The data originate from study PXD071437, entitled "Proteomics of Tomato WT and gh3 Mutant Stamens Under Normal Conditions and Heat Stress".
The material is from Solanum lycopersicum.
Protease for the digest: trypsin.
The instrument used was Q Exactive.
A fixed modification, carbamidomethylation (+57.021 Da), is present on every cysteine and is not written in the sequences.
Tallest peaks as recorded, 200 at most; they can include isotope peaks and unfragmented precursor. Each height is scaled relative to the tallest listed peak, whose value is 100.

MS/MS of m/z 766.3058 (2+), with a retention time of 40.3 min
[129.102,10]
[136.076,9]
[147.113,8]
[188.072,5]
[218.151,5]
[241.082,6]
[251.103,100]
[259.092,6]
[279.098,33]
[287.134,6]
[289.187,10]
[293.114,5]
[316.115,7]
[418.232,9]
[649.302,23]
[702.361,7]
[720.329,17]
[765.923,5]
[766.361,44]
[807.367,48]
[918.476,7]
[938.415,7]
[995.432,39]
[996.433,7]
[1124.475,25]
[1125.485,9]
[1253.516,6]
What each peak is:
147.11: y1+ +K
218.15: y2+ +A
289.19: y3+ +A
418.23: y4+ +E
649.30: y6+ +CA
720.33: y7+ +A
807.37: y8+ +S
938.42: y9+ +M
995.43: y10+ +G
1124.48: y11+ +E
1253.52: y12+ +E
279.10: b2+ +DY
129.10: y1-H2O+
251.10: a2+
241.08: int. EE-H2O
259.09: int. EE
293.11: int. YE
316.12: int. EEG
136.08: Y immonium
996.43: y10+ isotope
1125.49: y11+ isotope
Candidate: DYEEGMSACAEAAK
ID confidence: high
Modified residues: only the fixed ones
Molecular formula: C61H94N16O26S2
Mass error: +0.3 ppm
Backbone bonds with an ion: 11 of 13
Source protein: aldehyde dehydrogenase (NAD(+)) (A0A3Q7GM08)
Position in protein: 58-71